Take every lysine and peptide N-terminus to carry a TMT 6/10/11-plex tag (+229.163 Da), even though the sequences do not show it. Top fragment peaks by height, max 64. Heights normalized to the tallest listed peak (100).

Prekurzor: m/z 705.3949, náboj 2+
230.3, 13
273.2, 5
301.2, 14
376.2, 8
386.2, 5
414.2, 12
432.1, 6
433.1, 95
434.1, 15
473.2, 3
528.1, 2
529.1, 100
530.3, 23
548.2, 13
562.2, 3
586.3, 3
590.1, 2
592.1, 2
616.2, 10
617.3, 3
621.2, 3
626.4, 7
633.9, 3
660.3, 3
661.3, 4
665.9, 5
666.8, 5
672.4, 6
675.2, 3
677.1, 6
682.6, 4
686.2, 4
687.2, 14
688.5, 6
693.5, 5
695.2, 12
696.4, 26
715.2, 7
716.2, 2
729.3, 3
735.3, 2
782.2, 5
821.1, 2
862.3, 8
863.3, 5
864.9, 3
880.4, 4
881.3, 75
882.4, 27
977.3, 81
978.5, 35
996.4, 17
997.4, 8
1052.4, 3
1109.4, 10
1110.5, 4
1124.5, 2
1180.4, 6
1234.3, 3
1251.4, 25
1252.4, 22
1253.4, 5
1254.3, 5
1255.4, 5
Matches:
- AIDWFDGK (99%)
Molecular formula: C61[13C]8H102N12[15N]2O17; Theoretical neutral mass: 1408.7756 Da; Mass error: -0.3 ppm; Backbone bonds with an ion: 7 of 7; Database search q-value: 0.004; Order taken from the database: none
Assigned peaks: 376.2 y1, 433.1 y2, 548.2 y3, 695.2 y4, 881.3 y5, 996.4 y6, 1109.4 y7, 301.2 b1, 414.2 b2, 529.1 b3, 715.2 b4, 862.3 b5, 977.3 b6, 386.2 a2, 687.2 a4, 696.4 precursor-H2O^2, 434.1 y2 isotope, 530.3 b3 isotope, 716.2 b4 isotope, 882.4 y5 isotope, 978.5 b6 isotope, 997.4 y6 isotope, 1110.5 y7 isotope

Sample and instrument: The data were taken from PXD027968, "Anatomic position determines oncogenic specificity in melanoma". Sample species: Homo sapiens. Conditions of this sample: strain: WM3918; material: melanoma cells; genotype: CRKL overexpression; extract: anti-V5 immunoprecipitation; multiplexed groups: V5-tagged CRKL bait (6 replicates) and untagged CRKL control (5 replicates). Proteins were cut into peptides with trypsin. Instrument = Orbitrap Fusion Lumos; fragmentation = CID. Fragment tolerance: 0.5 m/z.